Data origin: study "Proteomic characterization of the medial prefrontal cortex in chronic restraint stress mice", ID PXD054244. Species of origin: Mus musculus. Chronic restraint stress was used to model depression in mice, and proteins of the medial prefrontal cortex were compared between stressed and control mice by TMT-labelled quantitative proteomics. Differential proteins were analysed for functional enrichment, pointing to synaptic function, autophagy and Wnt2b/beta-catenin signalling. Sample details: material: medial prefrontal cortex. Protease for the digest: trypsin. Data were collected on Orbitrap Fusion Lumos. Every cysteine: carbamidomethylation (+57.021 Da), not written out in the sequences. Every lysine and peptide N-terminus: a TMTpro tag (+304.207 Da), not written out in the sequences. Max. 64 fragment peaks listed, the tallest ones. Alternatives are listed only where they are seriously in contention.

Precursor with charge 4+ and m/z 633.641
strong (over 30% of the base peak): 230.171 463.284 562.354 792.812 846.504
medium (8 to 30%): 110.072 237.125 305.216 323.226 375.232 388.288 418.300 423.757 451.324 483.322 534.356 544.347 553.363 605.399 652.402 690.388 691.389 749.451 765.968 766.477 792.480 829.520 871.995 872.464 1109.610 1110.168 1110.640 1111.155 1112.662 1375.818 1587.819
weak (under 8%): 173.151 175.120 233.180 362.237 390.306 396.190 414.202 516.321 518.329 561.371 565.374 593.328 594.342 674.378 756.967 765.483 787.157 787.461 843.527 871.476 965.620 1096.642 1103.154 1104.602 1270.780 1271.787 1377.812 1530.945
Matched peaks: y5 at 846.50 | y4 at 749.45 | tag ion at 305.22 | y5^2+ at 423.76 | y1 at 451.32 | y3 at 652.40 | b3^2+ at 483.32 | b1 at 418.30 | y4^2+ at 375.23 | b7^2+ at 843.53 | b4-NH3^2+ at 518.33 | y2 at 565.37 | int PPSN at 396.19 | b3 at 965.62 | a1 at 390.31
Match: LKDSNSKPPSNK - very strong
Modifications: only the fixed ones | Molecular formula: C87[13C]28H195N21[15N]8O32 | Share of listed intensity explained: 27% | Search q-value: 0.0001 | Taxon: Mus musculus | Neutral mass: 2530.535 Da | Stretches of unproven order: K2-D3, S4-K7